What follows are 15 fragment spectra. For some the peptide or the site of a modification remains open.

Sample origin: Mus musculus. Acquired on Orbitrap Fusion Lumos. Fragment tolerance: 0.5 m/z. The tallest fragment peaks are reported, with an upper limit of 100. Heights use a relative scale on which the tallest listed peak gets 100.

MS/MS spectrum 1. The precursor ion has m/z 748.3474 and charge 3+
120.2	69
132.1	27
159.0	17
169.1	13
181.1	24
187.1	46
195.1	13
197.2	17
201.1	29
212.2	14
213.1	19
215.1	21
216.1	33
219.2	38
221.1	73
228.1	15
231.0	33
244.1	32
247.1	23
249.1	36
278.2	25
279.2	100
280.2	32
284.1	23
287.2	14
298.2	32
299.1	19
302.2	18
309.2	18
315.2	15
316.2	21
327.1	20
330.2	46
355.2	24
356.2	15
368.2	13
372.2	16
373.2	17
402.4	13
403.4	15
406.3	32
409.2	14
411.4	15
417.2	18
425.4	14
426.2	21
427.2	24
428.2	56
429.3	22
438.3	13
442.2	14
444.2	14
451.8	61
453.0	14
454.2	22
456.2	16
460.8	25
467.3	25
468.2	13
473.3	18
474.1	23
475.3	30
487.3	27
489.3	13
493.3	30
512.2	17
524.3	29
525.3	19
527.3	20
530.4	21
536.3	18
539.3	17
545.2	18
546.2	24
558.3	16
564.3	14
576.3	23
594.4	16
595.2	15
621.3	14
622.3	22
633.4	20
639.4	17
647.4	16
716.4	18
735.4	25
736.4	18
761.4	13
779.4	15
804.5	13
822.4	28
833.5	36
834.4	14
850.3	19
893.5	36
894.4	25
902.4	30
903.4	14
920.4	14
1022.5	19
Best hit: VFT(ph)PPPNSASQAGDAETLTFI 99%
Backbone bonds with an ion: 10 of 20
Residues the ladder does not order: V1-F2, P6-N7, A9-A12, G13-E16, L18-T19
Fragment ions: imm(F) (120.2) | y1 (132.1) | a2 (219.2) | b2 (247.1) | y2 (279.2) | b3-H3PO4 (330.2) | b3 (428.2) | b3 M+1 (429.3) | y4 (493.3) | b5-H3PO4 (524.3) | y5 (594.4) | b6-H3PO4 (621.3) | b5 (622.3) | b12++ (639.4) | b7-H3PO4 (735.4) | b8-H3PO4 (822.4) | b7 (833.5) | b7 M+1 (834.4) | b9-H3PO4 (893.5) | b9-H3PO4 M+1 (894.4) | b8-H2O (902.4) | b8 (920.4)

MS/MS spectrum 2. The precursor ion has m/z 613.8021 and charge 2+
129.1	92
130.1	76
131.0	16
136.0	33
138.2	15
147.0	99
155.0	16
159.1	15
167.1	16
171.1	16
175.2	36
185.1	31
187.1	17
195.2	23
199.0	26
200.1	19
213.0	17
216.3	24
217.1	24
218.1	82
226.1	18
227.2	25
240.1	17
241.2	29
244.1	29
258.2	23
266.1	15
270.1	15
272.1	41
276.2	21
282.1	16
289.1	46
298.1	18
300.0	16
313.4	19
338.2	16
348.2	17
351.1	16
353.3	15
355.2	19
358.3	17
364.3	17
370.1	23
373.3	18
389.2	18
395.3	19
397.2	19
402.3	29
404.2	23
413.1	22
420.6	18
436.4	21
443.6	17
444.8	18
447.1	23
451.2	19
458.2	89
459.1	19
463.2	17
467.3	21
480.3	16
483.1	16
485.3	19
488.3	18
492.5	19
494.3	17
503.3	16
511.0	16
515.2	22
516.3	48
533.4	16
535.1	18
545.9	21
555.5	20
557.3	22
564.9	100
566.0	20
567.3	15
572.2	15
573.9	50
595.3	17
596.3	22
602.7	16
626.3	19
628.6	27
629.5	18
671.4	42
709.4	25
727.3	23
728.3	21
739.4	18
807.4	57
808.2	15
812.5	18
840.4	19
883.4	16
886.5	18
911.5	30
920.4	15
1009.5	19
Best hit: TRMS(ph)PATIAAK 98%
Backbone bonds with an ion: 8 of 10
Residues the ladder does not order: T1-R2, P5-A6
Fragment ions: y1-H2O (129.1) | y1 (147.0) | y2 (218.1) | b2-H2O (240.1) | b2-NH3 (241.2) | b2 (258.2) | y3-NH3 (272.1) | y3 (289.1) | b3 (389.2) | y4 (402.3) | b4-H3PO4 (458.2) | b4-H3PO4 M+1 (459.1) | y5-H2O or y9++ (485.3) | y5 (503.3) | y6-NH3 (557.3) | precursor-H3PO4++ (564.9) | b6-H3PO4 (626.3) | y7 (671.4) | b7-H3PO4 (727.3) | b8-H3PO4 (840.4) | b9-H3PO4 (911.5)

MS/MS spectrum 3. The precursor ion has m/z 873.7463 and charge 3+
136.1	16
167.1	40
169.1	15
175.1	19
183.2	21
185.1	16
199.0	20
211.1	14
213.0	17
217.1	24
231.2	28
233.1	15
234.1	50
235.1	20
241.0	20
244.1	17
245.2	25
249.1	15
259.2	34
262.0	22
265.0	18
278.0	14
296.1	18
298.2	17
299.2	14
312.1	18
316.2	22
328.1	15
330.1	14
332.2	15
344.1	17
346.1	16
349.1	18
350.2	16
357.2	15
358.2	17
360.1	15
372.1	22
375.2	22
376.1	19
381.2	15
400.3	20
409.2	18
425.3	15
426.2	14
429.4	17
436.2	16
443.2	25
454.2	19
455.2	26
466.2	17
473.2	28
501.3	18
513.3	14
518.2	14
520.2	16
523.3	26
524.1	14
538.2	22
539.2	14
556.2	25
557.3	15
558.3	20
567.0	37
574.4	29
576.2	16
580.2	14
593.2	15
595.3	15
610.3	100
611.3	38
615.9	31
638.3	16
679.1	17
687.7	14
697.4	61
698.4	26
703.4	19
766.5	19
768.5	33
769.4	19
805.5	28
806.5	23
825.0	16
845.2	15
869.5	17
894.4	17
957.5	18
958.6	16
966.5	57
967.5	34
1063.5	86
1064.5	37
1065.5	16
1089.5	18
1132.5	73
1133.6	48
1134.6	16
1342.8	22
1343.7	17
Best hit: EEITTFIDETPLPS(ph)PTASPGPSPR 98%
Backbone bonds with an ion: 12 of 23
Residues the ladder does not order: F6-L12, P13-S14, G20-P23
Fragment ions: y1 (175.1) | a2 (231.2) | b2-H2O (241.0) | b2 (259.2) | b3 (372.1) | b4-H2O (455.2) | b4 (473.2) | y5 (513.3) | y12-H3PO4++ (567.0) | b5 (574.4) | y6 (610.3) | y6 M+1 (611.3) | y12++ (615.9) | y7 (697.4) | y7 M+1 (698.4) | b6-H2O (703.4) | y8 (768.5) | y8 M+1 (769.4) | y9 (869.5) | y10 (966.5) | y10 M+1 (967.5) | y22-H3PO4++ or y12-H3PO4 (1132.5) | y14-H3PO4 (1342.8)

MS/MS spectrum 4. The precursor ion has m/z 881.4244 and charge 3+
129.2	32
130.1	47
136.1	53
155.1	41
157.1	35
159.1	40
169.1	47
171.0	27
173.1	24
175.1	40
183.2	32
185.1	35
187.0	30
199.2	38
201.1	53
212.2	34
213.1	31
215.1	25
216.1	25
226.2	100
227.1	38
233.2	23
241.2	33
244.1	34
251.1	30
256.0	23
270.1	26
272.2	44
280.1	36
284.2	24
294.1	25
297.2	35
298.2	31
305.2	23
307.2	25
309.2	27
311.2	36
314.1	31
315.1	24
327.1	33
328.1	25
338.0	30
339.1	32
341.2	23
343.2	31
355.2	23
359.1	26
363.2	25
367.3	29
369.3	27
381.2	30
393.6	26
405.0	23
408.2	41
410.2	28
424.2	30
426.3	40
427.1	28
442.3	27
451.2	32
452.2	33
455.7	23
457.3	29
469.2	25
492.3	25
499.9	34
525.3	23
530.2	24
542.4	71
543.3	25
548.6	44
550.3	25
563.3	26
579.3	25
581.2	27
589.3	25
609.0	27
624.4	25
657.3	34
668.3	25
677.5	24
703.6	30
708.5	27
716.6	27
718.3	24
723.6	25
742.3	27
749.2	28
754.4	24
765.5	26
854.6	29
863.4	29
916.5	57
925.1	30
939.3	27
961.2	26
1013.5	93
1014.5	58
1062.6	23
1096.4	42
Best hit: unassigned

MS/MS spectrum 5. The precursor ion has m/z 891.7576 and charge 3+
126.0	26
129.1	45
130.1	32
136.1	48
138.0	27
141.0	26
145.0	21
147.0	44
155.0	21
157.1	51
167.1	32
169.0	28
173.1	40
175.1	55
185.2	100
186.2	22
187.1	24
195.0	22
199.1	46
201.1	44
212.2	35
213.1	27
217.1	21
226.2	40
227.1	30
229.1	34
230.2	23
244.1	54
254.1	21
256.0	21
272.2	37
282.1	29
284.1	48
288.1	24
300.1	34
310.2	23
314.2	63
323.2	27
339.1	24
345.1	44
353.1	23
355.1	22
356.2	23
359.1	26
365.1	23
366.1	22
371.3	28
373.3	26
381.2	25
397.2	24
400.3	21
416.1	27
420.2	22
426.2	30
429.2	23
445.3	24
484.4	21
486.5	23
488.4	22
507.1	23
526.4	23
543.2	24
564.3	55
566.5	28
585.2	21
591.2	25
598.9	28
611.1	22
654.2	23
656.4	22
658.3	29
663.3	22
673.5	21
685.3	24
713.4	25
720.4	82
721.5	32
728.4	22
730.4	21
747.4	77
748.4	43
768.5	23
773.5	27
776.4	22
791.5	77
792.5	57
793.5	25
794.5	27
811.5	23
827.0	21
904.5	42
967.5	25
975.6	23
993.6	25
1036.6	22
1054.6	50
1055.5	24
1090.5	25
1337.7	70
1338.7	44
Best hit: unknown

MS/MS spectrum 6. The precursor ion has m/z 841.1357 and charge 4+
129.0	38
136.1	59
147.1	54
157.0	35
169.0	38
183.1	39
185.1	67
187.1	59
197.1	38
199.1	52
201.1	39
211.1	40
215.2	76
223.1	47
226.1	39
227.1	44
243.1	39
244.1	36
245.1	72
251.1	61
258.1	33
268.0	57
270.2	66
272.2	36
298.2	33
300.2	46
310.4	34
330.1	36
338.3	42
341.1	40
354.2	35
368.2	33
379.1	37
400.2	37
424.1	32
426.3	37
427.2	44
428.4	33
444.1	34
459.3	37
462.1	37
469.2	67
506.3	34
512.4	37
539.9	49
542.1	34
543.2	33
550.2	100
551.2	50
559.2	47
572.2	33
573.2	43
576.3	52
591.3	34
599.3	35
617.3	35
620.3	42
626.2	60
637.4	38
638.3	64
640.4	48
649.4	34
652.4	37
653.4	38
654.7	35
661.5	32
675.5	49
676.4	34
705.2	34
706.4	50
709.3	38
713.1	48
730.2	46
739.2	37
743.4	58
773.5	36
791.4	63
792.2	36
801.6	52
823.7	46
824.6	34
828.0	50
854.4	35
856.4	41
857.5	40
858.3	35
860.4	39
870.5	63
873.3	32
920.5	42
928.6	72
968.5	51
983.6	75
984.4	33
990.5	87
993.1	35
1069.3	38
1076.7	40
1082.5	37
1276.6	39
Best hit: no confident match

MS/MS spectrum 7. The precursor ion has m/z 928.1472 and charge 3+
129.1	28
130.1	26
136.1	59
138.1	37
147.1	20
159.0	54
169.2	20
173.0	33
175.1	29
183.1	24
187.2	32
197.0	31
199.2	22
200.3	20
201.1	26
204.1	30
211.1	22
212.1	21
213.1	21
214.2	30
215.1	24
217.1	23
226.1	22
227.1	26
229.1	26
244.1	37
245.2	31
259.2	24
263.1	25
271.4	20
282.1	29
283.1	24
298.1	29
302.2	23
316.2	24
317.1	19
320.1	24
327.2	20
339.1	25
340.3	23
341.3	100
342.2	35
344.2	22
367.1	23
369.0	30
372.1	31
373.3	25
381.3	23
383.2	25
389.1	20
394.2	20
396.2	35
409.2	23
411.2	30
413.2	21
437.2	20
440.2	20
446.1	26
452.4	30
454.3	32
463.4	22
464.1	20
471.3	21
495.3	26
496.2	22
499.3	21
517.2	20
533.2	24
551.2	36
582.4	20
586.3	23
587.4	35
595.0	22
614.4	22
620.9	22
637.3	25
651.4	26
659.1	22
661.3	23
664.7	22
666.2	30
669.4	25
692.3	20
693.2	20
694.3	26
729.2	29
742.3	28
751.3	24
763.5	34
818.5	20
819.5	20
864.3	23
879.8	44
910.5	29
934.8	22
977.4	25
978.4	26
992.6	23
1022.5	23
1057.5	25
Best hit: unidentified

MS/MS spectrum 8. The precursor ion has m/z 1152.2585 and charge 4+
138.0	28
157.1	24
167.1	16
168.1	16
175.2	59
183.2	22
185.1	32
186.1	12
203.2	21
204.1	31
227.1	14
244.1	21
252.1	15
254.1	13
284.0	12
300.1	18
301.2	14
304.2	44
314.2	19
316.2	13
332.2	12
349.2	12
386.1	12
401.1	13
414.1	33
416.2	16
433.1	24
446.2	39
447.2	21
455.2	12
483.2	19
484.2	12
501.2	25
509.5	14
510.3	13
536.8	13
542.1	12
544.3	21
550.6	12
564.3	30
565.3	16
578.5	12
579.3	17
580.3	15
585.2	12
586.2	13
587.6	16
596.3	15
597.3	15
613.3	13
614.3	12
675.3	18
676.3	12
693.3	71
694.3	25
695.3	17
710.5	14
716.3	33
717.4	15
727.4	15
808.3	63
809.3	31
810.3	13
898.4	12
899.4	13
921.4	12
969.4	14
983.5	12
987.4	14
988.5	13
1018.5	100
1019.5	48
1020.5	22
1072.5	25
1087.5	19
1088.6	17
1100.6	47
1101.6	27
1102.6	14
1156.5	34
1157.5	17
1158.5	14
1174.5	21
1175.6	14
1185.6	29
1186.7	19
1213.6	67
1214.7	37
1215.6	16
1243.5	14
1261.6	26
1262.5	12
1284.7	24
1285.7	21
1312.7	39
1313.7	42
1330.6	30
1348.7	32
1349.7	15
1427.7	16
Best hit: MALEDRPSSLLVDQGDSSSPSFNPSDNSLLSSSS(ph)PIDEMEER 55%; or MALEDRPSSLLVDQGDSSS(ph)PSFNPSDNSLLSSSSPIDEMEER 15%
Fragment ions, assuming the first: y1-H2O (157.1) | y1 (175.2) | b2-H2O (185.1) | b2 (203.2) | y2 (304.2) | b3 (316.2) | y3-NH3 (416.2) | y3 (433.1) | y4 (564.3) | y5-H2O (675.3) | y5 (693.3) | y5 M+1 (694.3) | b6 (716.3) | b6 M+1 (717.4) | y6 (808.3) | y6 M+1 (809.3) | y7 (921.4) | b9 (987.4) | y8 (1018.5) | y8 M+1 (1019.5) | a10 (1072.5) | b10 (1100.6) | b10 M+1 (1101.6) | y10-H3PO4 (1174.5) | y10-H3PO4 M+1 (1175.6) | y9 or a11 (1185.6) | b11 (1213.6) | b11 M+1 (1214.7) | y11-H3PO4 (1261.6) | y11-H3PO4 M+1 (1262.5) | a12 (1284.7) | b12 (1312.7) | y12-H3PO4 (1348.7) | y12-H3PO4 M+1 (1349.7) | b13 (1427.7)

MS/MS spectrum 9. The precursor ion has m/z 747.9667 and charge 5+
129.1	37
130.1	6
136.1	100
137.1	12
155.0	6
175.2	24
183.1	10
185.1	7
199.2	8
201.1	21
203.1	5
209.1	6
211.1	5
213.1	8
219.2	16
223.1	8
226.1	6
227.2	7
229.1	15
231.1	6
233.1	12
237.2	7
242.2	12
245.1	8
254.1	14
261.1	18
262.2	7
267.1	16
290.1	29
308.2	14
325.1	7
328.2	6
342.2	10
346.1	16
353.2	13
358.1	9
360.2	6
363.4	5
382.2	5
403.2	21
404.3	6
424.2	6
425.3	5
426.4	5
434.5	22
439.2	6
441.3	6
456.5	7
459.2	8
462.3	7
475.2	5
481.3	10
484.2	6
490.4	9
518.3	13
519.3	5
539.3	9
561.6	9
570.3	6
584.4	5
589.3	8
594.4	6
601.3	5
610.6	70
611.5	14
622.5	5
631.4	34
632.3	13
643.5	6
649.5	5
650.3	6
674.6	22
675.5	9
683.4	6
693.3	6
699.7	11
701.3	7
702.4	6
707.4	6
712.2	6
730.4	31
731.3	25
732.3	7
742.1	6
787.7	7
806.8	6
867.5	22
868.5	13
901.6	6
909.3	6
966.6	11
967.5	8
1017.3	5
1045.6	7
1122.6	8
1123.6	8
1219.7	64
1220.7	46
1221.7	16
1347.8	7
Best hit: GSYMEVEDNRS(ph)QVETEDLILKPGVVHVIDIDR 50%; or GSYMEVEDNRSQVET(ph)EDLILKPGVVHVIDIDR 40%; or GS(ph)YMEVEDNRSQVETEDLILKPGVVHVIDIDR 5%
Fragment ions, assuming the first: imm(Y) (136.1) | y1 (175.2) | y2 (290.1) | b3 (308.2) | y3 (403.2) | y3 M+1 (404.3) | y7++ (434.5) | b4 (439.2) | y4 (518.3) | y4 M+1 (519.3) | y11++ (610.6) | y5 (631.4) | y5 M+1 (632.3) | y12++ or b11++ (674.6) | y6 (730.4) | y7 (867.5) | y7 M+1 (868.5) | y16++ (901.6) | y8 (966.6) | y8 M+1 (967.5) | y10 (1122.6) | y11 (1219.7) | y11 M+1 (1220.7) | y12 (1347.8)

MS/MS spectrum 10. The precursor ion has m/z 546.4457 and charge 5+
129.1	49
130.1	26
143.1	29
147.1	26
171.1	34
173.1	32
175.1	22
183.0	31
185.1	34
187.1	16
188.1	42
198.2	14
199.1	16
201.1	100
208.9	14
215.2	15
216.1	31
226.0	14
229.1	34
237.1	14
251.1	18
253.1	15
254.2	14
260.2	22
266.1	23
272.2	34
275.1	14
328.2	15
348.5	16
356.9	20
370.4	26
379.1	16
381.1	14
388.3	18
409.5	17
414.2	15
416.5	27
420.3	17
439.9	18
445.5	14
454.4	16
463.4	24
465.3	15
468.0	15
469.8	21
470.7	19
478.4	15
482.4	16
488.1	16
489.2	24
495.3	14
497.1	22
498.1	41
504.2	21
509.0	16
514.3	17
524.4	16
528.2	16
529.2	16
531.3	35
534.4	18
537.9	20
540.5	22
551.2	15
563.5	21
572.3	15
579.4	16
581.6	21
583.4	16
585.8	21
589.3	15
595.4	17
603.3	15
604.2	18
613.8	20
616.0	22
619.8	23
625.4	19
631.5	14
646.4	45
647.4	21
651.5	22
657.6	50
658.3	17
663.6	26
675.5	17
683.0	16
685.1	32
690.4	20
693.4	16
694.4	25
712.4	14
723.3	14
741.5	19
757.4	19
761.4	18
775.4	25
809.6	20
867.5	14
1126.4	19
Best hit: no peptide assigned

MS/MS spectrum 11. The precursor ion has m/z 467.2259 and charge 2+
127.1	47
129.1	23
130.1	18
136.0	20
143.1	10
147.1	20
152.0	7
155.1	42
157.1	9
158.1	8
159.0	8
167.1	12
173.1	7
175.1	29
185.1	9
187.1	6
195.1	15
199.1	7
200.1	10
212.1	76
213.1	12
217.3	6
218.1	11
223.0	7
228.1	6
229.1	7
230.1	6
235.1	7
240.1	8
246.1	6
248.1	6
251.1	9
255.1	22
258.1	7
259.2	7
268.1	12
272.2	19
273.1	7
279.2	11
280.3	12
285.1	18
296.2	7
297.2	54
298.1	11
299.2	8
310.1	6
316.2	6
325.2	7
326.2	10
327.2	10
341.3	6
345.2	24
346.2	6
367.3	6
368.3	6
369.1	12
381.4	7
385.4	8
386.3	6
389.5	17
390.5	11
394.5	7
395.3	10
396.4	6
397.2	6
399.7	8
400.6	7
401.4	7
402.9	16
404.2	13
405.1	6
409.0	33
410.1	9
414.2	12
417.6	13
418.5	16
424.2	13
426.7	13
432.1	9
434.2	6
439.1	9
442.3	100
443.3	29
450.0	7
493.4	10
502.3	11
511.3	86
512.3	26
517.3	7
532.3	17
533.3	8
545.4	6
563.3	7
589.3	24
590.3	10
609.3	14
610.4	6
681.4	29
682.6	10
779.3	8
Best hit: GPGLPS(ph)PTK 98%
Backbone bonds with an ion: 7 of 8
Residues the ladder does not order: G1-P2
Fragment ions: a2 (127.1) | y1-H2O (129.1) | y1 (147.1) | b2 (155.1) | b3 (212.1) | y2 (248.1) | b4 (325.2) | y3-H2O (327.2) | y3 (345.2) | b5-H2O (404.2) | y4-H3PO4 (414.2) | precursor-H3PO4++ (418.5) | y5-H3PO4 (511.3) | y4 (512.3) | b6 (589.3) | b6 M+1 (590.3) | y5 (609.3) | y5 M+1 (610.4) | y7-H3PO4 (681.4) | y7-H3PO4 M+1 (682.6) | y7 (779.3)

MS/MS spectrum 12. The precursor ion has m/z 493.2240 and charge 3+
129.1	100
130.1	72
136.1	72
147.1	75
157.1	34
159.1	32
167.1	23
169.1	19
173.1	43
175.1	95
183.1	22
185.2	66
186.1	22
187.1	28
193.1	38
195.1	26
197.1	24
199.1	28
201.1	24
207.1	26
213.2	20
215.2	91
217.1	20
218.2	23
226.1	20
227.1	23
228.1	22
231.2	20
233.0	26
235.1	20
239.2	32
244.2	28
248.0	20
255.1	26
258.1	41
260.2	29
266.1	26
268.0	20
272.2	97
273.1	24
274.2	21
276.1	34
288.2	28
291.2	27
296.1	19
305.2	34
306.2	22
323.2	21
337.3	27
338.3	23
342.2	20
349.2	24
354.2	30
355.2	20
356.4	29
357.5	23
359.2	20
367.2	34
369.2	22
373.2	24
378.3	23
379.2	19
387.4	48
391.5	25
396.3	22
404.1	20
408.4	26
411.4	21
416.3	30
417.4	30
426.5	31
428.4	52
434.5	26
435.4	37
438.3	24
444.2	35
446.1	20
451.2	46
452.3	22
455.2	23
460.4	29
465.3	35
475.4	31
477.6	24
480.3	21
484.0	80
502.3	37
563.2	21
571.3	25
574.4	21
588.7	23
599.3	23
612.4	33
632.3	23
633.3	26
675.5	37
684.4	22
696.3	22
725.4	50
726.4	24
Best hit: KEEPSS(ph)KHWNR 80%; or KEEPS(ph)SKHWNR 15%
Fragment ions, assuming the first: y1-H2O (157.1) | imm(W) (159.1) | y1 (175.1) | b2 (258.1) | a3 (359.2) | b3 (387.4) | b10+++ (435.4) | y3 (475.4) | b8++ (502.3) | b5 (571.3) | y4 (612.4) | y10++ (675.5)

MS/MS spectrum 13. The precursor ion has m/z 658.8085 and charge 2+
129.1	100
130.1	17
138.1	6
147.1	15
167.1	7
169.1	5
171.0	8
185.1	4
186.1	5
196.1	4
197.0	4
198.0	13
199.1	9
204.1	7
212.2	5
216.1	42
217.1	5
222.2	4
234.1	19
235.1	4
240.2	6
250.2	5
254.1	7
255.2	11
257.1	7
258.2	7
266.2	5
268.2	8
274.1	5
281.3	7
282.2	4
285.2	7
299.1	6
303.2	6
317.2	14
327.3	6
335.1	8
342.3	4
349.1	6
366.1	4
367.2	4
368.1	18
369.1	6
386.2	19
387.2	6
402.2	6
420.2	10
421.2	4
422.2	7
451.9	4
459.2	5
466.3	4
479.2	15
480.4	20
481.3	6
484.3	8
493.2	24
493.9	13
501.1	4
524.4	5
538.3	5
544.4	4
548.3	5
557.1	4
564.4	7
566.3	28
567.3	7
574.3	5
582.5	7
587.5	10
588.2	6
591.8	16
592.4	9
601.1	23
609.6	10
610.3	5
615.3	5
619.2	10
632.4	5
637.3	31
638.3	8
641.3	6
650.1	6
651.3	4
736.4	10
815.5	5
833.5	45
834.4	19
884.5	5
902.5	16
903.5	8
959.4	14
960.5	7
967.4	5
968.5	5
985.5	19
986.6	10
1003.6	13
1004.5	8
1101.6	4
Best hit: SKTS(ph)PVASGSTSK 99%
Backbone bonds with an ion: 11 of 12
Residues the ladder does not order: S1-K2
Fragment ions: y1-H2O (129.1) | y1 (147.1) | b2-H2O (198.0) | b2 (216.1) | y2 (234.1) | b3-H2O (299.1) | b3 (317.2) | y3 (335.1) | b4-H3PO4 (386.2) | b4-H3PO4 M+1 (387.2) | y4 (422.2) | y5 (479.2) | b4 (484.3) | b11-H3PO4++ (493.2) | y6-H2O (548.3) | y6 (566.3) | y6 M+1 (567.3) | b6-H3PO4 (582.5) | y7 (637.3) | y7 M+1 (638.3) | y8 (736.4) | y9-H2O (815.5) | y9 (833.5) | y9 M+1 (834.4) | b10-H3PO4 (884.5) | y10-H3PO4 (902.5) | y10-H3PO4 M+1 (903.5) | b11-H3PO4 (985.5) | b11-H3PO4 M+1 (986.6) | y11-H3PO4 (1003.6) | y11-H3PO4 M+1 (1004.5)

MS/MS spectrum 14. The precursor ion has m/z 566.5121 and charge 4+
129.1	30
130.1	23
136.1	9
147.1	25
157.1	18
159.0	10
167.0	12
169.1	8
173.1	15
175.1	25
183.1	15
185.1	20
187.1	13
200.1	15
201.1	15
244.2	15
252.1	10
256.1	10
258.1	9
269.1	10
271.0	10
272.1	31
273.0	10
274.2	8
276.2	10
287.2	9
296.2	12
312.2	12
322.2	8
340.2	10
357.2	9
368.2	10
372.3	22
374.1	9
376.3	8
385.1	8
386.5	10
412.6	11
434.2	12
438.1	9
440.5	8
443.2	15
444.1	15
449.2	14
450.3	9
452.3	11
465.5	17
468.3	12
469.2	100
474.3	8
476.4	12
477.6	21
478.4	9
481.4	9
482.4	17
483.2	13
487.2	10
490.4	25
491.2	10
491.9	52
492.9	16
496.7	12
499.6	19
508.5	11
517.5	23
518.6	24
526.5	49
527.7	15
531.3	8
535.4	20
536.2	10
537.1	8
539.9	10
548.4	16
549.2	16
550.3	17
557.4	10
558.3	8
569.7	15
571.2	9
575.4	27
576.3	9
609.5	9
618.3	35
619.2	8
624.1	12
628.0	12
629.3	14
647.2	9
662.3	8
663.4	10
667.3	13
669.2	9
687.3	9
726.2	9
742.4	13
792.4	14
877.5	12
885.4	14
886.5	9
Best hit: AQSVSLEGSAPSPS(ph)PTHTHHR 70%; or AQSVSLEGSAPS(ph)PSPTHTHHR 25%
Fragment ions, assuming the first: y1 (175.1) | b2 (200.1) | b3 (287.2) | y2 (312.2) | y3 (449.2) | y12+++ (469.2) | y9-H3PO4++ or y8++ (526.5) | y4 (550.3) | y11-H3PO4++ or y10++ (618.3) | y11++ (667.3) | y5 (687.3) | y7 (885.4) | y7 M+1 (886.5)

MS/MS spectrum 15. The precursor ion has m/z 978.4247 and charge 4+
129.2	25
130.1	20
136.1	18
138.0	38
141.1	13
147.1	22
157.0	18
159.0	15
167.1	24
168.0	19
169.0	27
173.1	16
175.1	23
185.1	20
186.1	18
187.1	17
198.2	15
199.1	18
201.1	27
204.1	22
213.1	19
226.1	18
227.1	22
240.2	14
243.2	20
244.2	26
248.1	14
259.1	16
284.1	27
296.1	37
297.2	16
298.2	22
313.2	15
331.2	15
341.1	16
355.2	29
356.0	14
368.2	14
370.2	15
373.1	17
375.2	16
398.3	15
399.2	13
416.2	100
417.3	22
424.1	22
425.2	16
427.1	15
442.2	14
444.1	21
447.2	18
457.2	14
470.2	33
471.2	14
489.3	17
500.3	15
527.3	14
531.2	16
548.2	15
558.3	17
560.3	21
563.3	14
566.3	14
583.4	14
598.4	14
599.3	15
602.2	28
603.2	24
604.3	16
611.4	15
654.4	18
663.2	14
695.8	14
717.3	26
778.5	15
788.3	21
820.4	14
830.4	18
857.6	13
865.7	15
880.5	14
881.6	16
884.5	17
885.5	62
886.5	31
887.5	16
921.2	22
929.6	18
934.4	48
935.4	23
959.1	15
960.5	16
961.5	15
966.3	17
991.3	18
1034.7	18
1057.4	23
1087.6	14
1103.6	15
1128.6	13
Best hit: no confident match